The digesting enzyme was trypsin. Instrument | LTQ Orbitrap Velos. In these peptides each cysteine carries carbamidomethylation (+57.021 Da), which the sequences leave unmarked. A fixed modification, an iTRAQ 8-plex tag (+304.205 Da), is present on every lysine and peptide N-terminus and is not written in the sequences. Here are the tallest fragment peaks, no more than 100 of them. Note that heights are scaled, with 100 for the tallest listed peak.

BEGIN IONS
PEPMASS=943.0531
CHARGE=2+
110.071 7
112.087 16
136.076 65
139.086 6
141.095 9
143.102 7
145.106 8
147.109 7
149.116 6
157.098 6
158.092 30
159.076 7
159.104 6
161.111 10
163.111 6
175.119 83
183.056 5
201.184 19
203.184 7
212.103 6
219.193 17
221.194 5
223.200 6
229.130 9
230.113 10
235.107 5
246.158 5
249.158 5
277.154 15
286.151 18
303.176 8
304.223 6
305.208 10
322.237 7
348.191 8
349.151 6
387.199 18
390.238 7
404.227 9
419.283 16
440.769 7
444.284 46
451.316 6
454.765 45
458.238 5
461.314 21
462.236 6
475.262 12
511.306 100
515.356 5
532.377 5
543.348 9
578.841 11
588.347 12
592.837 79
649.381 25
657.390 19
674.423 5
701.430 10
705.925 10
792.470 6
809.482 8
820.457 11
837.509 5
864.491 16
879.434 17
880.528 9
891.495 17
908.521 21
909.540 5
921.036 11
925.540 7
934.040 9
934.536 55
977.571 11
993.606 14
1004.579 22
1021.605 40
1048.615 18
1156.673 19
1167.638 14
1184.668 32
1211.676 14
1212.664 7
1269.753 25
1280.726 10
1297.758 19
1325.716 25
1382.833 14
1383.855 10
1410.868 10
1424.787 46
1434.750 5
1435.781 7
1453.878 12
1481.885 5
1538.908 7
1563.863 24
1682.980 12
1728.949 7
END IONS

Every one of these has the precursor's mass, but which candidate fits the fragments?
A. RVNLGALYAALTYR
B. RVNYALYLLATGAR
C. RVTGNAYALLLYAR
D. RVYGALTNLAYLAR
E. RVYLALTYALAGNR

B (RVNYALYLLATGAR). Matched b and y ion counts: 6 for A, 23 for B, 6 for C, 6 for D and 4 for E.

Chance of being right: 99%
Identified fragments: 175.12 y1 | 246.16 y2 | 303.18 y3 | 404.23 y4 | 475.26 y5 | 588.35 y6 | 701.43 y7 | 864.49 y8 | 977.57 y9 | 1048.62 y10 | 1211.68 y11 | 1325.72 y12 | 1424.79 y13 | 461.31 b1 | 674.42 b3 | 908.52 b5 | 1021.61 b6 | 1184.67 b7 | 592.84 b7²⁺ | 1297.76 b8 | 649.38 b8²⁺ | 705.93 b9²⁺ | 1481.89 b10 | 158.09 y1-NH3 | 229.13 y2-NH3 | 286.15 y3-NH3 | 387.20 y4-NH3 | 458.24 y5-NH3 | 543.35 b2-NH3 | 657.39 b3-NH3 | 820.46 b4-NH3 | 891.50 b5-NH3 | 1004.58 b6-NH3 | 1167.64 b7-NH3 | 1280.73 b8-NH3 | 880.53 a5 | 1156.67 a7 | 1269.75 a8 | 1453.88 a10 | 934.04 prec-H2O²⁺ | 934.54 prec-NH3²⁺ | 159.08 internal-TG | 212.10 internal-ATG-H2O | 230.11 internal-ATG | 235.11 internal-YA | 249.16 internal-LY-CO | 277.15 internal-LY | 348.19 internal-YAL | 349.15 internal-NYA | 390.24 internal-LYL | 462.24 internal-NYAL | 112.09 immonium R-NH3 | 136.08 immonium Y